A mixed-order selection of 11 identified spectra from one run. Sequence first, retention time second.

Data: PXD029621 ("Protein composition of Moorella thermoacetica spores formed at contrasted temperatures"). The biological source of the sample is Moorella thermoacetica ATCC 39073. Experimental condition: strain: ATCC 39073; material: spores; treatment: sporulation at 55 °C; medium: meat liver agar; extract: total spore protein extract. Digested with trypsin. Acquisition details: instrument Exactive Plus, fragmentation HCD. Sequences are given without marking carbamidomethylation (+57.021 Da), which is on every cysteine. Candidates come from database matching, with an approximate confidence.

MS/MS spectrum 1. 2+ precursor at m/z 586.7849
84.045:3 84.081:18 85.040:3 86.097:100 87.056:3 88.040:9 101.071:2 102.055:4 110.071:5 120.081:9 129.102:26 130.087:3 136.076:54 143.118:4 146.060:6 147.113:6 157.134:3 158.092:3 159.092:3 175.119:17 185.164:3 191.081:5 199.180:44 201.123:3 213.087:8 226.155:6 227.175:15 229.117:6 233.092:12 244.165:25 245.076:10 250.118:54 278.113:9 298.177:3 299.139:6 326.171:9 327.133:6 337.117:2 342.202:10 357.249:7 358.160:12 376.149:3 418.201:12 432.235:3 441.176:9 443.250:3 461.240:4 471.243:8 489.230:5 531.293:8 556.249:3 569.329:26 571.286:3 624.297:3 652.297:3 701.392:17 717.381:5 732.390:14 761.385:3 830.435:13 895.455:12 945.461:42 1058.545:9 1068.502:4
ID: NYYYPDLPK (secure, 99%)
Explained peaks:
imm(K-NH3): 84.081
imm(L/I): 86.097
a1: 87.056
imm(D): 88.040
y1-H2O: 129.102
y1-NH3: 130.087
imm(Y): 136.076
y1: 147.113
internal DL-CO: 201.123
internal PD: 213.087
y2-H2O: 226.155
internal DL: 229.117
y2: 244.165
a2: 250.118
b2: 278.113
internal YY-CO: 299.139
internal PDL: 326.171
internal YY: 327.133
y3: 357.249
internal YPD: 376.149
b3: 441.176
internal YPDL: 489.230
y5: 569.329
y6: 732.390
y7: 895.455
Likely interfering peptide: ILDEIGIGGER, charge 2, m/z 586.32; its peaks: y1 175.119, b2 227.175, b3 342.202, y4 418.201, b4 471.243, y7 701.392, y8 830.435, y9 945.461, y10 1058.545
Elution time: 46.8 minutes

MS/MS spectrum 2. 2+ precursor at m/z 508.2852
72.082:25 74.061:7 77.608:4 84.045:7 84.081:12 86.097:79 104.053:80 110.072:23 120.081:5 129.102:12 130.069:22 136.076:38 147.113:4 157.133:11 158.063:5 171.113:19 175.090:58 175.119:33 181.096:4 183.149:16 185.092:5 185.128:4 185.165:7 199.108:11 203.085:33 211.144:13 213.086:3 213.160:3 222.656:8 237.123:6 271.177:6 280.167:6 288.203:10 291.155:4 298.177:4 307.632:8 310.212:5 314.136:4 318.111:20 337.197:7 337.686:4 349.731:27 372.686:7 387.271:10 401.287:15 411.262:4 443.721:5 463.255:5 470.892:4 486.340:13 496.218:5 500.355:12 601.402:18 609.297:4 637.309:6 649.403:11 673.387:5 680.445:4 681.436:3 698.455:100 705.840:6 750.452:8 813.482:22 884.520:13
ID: MADPTVILR (secure, 99%)
Explained peaks:
imm(V): 72.082
imm(T): 74.061
imm(L/I): 86.097
imm(M): 104.053
internal PT-CO: 171.113
a2: 175.090
y1: 175.119
internal PT-H2O: 181.096
internal DP-CO: 185.092
internal VI-CO: 185.165
internal PT: 199.108
b2: 203.085
internal DP: 213.086
internal VI: 213.160
y2-NH3: 271.177
internal PTV-H2O: 280.167
y2: 288.203
internal PTV: 298.177
internal DPT: 314.136
b3: 318.111
y6++: 349.731
y3: 401.287
internal PTVI: 411.262
y4: 500.355
y5: 601.402
y6-H2O: 680.445
y6: 698.455
y7: 813.482
y8: 884.520
Likely interfering peptide: HKDDIYTYVVLR, charge 3, m/z 507.94; its peaks: y3 387.271, y4 486.340, b4 496.218, b5 609.297, y5 649.403, y6 750.452
Elution time: 47.3 minutes

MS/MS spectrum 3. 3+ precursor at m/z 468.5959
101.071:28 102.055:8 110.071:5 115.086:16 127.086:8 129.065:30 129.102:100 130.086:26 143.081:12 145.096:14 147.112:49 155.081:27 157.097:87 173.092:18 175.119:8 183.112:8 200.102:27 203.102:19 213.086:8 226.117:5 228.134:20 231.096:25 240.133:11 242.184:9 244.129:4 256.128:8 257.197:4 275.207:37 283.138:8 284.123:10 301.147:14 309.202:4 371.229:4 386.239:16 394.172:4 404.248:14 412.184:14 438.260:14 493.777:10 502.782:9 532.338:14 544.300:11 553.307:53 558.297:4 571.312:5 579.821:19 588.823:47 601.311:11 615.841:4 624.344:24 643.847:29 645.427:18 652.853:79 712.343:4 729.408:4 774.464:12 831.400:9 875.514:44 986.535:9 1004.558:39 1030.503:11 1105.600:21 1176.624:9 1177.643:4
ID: VGAATETELKEKK (secure, 99%)
Explained peaks:
internal GA-CO: 101.071
imm(E): 102.055
internal AA-CO: 115.086
internal GA: 129.065
a2: 129.102
y1-NH3: 130.086
internal AA: 143.081
internal AT-CO: 145.096
y1: 147.112
internal AT-H2O: 155.081
b2: 157.097
internal AT: 173.092
internal GAA: 200.102
internal TE-CO: 203.102
internal TE-H2O: 213.086
internal AAT-H2O: 226.117
b3: 228.134
internal TE: 231.096
internal LK: 242.184
internal AAT: 244.129
y2-H2O: 257.197
y2: 275.207
internal GAAT: 301.147
internal ELK: 371.229
y3-H2O: 386.239
y3: 404.248
y7++: 438.260
y8-H2O++: 493.777
y8++: 502.782
y4: 532.338
y9-H2O++: 544.300
y9++: 553.307
y10-H2O++: 579.821
y10++: 588.823
y11++: 624.344
y12-H2O++: 643.847
y5: 645.427
y12++: 652.853
y6: 774.464
y7: 875.514
y8-H2O: 986.535
y8: 1004.558
y9: 1105.600
Elution time: 14.4 minutes

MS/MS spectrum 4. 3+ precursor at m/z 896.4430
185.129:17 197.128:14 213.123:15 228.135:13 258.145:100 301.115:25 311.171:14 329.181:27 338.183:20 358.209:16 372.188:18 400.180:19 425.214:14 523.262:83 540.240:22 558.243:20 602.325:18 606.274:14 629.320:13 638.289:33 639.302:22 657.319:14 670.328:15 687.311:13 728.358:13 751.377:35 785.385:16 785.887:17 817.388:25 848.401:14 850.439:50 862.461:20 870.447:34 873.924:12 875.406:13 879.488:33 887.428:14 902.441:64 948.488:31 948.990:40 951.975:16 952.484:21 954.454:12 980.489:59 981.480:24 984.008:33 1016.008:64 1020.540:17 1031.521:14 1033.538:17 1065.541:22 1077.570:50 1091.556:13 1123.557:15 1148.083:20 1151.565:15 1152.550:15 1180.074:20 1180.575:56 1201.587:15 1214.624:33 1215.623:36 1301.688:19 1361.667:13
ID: SGLAGGDVAGVGLSGQM(+15.99)HGAVVLDANYR (secure, 99%)
Explained peaks:
internal LA: 185.129
internal VAG: 228.135
b3: 258.145
internal DAN: 301.115
b4-H2O: 311.171
b4: 329.181
y2: 338.183
b6-H2O: 425.214
y4: 523.262
b7-H2O: 540.240
b7: 558.243
y5: 638.289
b8-H2O: 639.302
b8: 657.319
b9: 728.358
y6: 751.377
b10: 785.385
y15++: 817.388
y7: 850.439
y17-CH4SO++: 870.447
y16++: 873.924
y17++: 902.441
y19-CH4SO++: 948.488
y19-CH4SO++ isotope: 948.990
y18++: 951.975
y18++ isotope: 952.484
y19++: 980.489
y20-CH4SO++: 984.008
y20++: 1016.008
y9: 1020.540
y21-CH4SO++: 1033.538
y21++: 1065.541
y10: 1077.570
b14-H2O: 1123.557
y24-CH4SO++: 1148.083
y23++: 1151.565
y24++: 1180.074
y24++ isotope: 1180.575
y11: 1214.624
y11 isotope: 1215.623
y12: 1361.667
Elution time: 54.2 minutes

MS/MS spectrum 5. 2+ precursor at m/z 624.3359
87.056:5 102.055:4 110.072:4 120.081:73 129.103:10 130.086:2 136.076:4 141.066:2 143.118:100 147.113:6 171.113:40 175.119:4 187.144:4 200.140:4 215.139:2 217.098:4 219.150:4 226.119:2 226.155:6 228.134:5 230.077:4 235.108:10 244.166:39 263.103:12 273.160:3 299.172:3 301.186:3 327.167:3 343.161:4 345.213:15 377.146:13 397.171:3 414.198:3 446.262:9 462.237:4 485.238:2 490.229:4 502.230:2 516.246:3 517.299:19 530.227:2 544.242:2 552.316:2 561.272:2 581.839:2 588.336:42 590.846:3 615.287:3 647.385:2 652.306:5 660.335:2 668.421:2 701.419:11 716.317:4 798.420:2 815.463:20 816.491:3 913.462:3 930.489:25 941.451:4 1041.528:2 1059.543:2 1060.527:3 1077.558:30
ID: AVFDNLAATTPK (secure, 99%)
Explained peaks:
imm(N): 87.056
imm(F): 120.081
y1-H2O: 129.103
y1-NH3: 130.086
a2: 143.118
y1: 147.113
b2: 171.113
internal NL-CO: 200.140
y2-H2O: 226.155
internal NL: 228.134
internal DN: 230.077
internal FD-CO: 235.108
y2: 244.166
internal FD: 263.103
internal NLA: 299.172
internal DNL: 343.161
y3: 345.213
internal FDN: 377.146
internal DNLA: 414.198
y4: 446.262
internal FDNL: 490.229
y5: 517.299
b5-NH3: 530.227
y6: 588.336
b6: 660.335
y7: 701.419
y8: 815.463
y9-NH3: 913.462
y9: 930.489
y10-H2O: 1059.543
y10-NH3: 1060.527
y10: 1077.558
Elution time: 45.5 minutes

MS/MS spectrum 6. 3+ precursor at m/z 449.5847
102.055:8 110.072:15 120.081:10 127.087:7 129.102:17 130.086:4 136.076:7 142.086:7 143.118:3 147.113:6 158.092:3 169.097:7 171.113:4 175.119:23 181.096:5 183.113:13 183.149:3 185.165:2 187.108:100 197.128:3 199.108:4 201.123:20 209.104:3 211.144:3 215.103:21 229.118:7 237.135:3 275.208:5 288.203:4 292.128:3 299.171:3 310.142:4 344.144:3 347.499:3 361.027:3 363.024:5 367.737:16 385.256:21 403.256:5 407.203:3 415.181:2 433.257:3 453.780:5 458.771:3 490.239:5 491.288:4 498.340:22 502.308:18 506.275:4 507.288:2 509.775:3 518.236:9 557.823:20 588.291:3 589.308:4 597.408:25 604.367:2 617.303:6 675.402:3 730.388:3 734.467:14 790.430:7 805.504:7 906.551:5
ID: DVEPTAHVLPLR (secure, 99%)
Explained peaks:
imm(E): 102.055
imm(H): 110.072
y1-NH3: 158.092
internal PT-CO: 171.113
y1: 175.119
internal PT-H2O: 181.096
internal LP-CO: 183.149
a2: 187.108
internal PT: 199.108
internal VE-CO: 201.123
internal AH: 209.104
internal LP: 211.144
b2: 215.103
internal VE: 229.118
internal HV: 237.135
y2: 288.203
b3: 344.144
y6++: 367.737
y3: 385.256
y7++: 403.256
internal PTAH: 407.203
y8++: 453.780
y4: 498.340
y9++: 502.308
internal PTAHV: 506.275
y10-H2O++: 557.823
y5: 597.408
y6: 734.467
y7: 805.504
y8: 906.551
Elution time: 43.1 minutes

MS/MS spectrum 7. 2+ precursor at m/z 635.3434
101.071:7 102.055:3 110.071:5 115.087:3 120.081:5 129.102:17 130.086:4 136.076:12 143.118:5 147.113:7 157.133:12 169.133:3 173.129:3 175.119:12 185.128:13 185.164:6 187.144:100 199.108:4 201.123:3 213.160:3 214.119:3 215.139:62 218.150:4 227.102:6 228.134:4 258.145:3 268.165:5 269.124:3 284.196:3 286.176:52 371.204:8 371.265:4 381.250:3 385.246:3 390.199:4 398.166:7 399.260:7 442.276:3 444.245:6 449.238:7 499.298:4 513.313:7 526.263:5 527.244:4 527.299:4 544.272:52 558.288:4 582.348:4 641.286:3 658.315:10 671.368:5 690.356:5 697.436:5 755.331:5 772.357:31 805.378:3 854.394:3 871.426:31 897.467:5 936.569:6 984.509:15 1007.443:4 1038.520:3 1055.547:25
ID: TLALVNNPGNEK (secure, 99%)
Explained peaks:
imm(E): 102.055
y1-H2O: 129.102
y1-NH3: 130.086
y1: 147.113
internal LA-CO: 157.133
internal LA: 185.128
internal LV-CO: 185.164
a2: 187.144
internal LV: 213.160
internal VN: 214.119
b2: 215.139
y2-H2O: 258.145
b3-H2O: 268.165
internal NPG: 269.124
internal ALV: 284.196
b3: 286.176
a4: 371.265
b4-H2O: 381.250
y3: 390.199
internal PGNE: 398.166
b4: 399.260
y5-H2O: 526.263
y5-NH3: 527.244
y5: 544.272
y6-NH3: 641.286
y6: 658.315
y7-NH3: 755.331
y7: 772.357
y8-NH3: 854.394
y8: 871.426
y9: 984.509
y10-NH3: 1038.520
y10: 1055.547
Elution time: 33.9 minutes

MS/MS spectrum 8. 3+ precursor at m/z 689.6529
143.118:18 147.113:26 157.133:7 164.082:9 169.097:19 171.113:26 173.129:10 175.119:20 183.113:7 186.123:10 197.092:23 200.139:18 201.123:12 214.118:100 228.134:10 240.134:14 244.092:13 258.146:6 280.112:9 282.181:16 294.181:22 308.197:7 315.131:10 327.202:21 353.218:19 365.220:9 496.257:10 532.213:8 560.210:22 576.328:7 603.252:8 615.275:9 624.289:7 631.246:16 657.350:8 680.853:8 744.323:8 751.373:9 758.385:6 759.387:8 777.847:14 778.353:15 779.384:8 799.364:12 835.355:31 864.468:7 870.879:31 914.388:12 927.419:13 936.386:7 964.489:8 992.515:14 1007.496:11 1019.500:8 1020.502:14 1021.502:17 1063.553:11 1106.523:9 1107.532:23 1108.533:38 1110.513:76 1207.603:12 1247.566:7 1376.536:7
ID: VNLADGSYHPVDSSEMAFK (secure, 99%)
Explained peaks:
y1: 147.113
y3++: 183.113
a2: 186.123
b2-NH3: 197.092
internal NL-CO: 200.139
b2: 214.118
internal NL: 228.134
internal ADG: 244.092
y2: 294.181
b3: 327.202
y3: 365.220
y4: 496.257
y11++: 624.289
y14++: 777.847
y14++ isotope: 778.353
y7: 799.364
y15++: 835.355
y16++: 870.879
y8: 914.388
y17++: 927.419
y10: 1110.513
y11: 1247.566
Elution time: 47.1 minutes

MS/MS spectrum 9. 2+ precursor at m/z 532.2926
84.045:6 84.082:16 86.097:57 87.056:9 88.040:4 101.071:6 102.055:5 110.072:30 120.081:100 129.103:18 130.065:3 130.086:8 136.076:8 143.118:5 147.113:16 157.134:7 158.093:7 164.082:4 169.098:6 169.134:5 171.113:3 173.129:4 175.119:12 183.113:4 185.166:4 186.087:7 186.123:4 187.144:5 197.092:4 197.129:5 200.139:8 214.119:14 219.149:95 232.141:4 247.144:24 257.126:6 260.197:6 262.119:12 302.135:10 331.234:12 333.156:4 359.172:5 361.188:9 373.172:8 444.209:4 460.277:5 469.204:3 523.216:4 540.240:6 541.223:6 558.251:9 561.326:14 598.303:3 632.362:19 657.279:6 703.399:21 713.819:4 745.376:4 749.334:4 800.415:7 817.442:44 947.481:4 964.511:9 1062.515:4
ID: VFNAATEAIK (secure, 99%)
Explained peaks:
imm(E-H2O): 84.045
imm(K-NH3): 84.082
imm(L/I): 86.097
imm(N): 87.056
imm(E): 102.055
imm(F): 120.081
y1-H2O: 129.103
y1-NH3: 130.086
y1: 147.113
internal NA-CO: 158.093
internal NA: 186.087
a2: 219.149
b2: 247.144
internal NAA: 257.126
y2: 260.197
internal FN: 262.119
internal ATE: 302.135
y3: 331.234
internal FNA: 333.156
b3: 361.188
internal AATE: 373.172
y4: 460.277
y5: 561.326
y6: 632.362
y7: 703.399
y8-NH3: 800.415
y8: 817.442
y9-NH3: 947.481
y9: 964.511
Elution time: 35.4 minutes

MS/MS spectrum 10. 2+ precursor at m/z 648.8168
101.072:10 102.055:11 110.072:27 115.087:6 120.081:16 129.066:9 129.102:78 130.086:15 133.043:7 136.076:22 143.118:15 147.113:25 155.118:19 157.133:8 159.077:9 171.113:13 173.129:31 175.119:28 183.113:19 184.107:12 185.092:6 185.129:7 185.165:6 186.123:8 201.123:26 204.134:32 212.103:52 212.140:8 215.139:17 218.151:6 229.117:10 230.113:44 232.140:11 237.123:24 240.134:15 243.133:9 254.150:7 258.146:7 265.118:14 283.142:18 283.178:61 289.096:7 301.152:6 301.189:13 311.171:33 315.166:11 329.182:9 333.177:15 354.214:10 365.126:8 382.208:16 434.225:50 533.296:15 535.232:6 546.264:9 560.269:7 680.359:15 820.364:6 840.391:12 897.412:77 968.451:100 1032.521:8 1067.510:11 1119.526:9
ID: AGTVAGCFVTEGK (secure, 99%)
Explained peaks:
a2: 101.072
imm(E): 102.055
imm(F): 120.081
b2: 129.066
y1-H2O: 129.102
y1-NH3: 130.086
imm(C(cam)): 133.043
internal VA-CO: 143.118
y1: 147.113
internal GT: 159.077
internal VA: 171.113
internal TV-CO: 173.129
internal TV-H2O: 183.113
y2-H2O: 186.123
internal TV: 201.123
y2: 204.134
b3-H2O: 212.103
b3: 230.113
internal GTV-H2O: 240.134
internal GTV: 258.146
internal AGC: 289.096
a4: 301.189
b4-H2O: 311.171
y3-H2O: 315.166
b4: 329.182
y3: 333.177
internal GCF: 365.126
b5-H2O: 382.208
y4: 434.225
y5: 533.296
y6: 680.359
y7: 840.391
y8: 897.412
y9: 968.451
y10: 1067.510
Elution time: 36.2 minutes

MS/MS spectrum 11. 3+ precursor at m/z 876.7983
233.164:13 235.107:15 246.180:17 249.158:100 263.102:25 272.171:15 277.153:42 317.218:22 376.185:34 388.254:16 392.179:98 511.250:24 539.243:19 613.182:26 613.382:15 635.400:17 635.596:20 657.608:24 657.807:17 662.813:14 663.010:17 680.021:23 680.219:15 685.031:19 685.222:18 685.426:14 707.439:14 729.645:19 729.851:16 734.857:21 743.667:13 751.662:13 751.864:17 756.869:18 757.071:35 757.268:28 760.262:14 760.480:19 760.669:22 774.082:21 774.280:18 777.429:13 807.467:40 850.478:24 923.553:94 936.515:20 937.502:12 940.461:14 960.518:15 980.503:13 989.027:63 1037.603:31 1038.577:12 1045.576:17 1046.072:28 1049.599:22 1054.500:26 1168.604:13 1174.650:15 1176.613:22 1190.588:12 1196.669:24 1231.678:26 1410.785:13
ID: YLDFLGGYGALNLGHNPPEVLAAVK (secure, 99%)
Explained peaks:
internal DF-CO: 235.107
y2: 246.180
a2: 249.158
internal DF: 263.102
b2: 277.153
y3: 317.218
internal LDF: 376.185
y4: 388.254
b3: 392.179
a4: 511.250
b4: 539.243
y15-H2O++: 777.429
y17++: 850.478
y9: 923.553
y19++: 960.518
y20-NH3++: 980.503
y20++: 989.027
y10: 1037.603
y21++: 1045.576
y21++ isotope: 1046.072
y11: 1174.650
y23++: 1176.613
y12: 1231.678
Elution time: 77.6 minutes